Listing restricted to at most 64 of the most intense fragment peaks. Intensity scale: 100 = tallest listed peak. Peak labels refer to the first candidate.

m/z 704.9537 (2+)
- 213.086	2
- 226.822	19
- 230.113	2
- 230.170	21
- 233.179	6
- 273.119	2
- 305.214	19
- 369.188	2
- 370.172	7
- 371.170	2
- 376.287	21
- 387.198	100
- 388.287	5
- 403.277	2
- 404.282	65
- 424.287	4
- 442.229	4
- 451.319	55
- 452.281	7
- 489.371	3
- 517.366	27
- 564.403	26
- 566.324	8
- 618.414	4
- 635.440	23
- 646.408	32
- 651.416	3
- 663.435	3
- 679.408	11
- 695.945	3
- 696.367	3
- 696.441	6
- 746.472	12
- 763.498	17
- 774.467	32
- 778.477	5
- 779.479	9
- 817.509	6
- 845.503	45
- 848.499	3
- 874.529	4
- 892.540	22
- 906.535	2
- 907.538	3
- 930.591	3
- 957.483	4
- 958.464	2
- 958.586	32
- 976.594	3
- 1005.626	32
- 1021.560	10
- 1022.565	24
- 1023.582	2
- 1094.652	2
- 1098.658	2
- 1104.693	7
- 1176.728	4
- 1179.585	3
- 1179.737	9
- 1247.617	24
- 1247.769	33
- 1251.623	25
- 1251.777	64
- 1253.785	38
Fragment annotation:
m/z 404.28: b1
m/z 451.32: y1
m/z 845.50: b5
m/z 774.47: b4
m/z 1005.63: y6
m/z 958.59: b6
m/z 646.41: b3
m/z 517.37: b2
m/z 564.40: y2
m/z 635.44: y3
m/z 892.54: y5
m/z 376.29: a1
m/z 305.21: cleaved tag
m/z 763.50: y4
m/z 746.47: y4-17
m/z 696.44: parent-17(2+)
m/z 817.51: a5
m/z 874.53: y5-18
m/z 618.41: a3
m/z 442.23: int IEQA
m/z 489.37: a2
m/z 930.59: a6
m/z 695.95: parent-18(2+)
Candidate: (tmtpro)-VIEQAIK(tmtpro)
Match probability: 0.75
Other candidates: (tmtpro)-VIEQALK(tmtpro) (0.25)
These differ only by I and L, which have the same mass.
Probably co-isolated: (tmtpro)-FNLVQDPDR (2+), giving y3 387.20, b2 566.32, b3 679.41, b4 778.48, b5 906.54, b6 1021.56

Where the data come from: The protein sample was treated with trypsin for digestion. What were the spectra measured on? Orbitrap Fusion Lumos.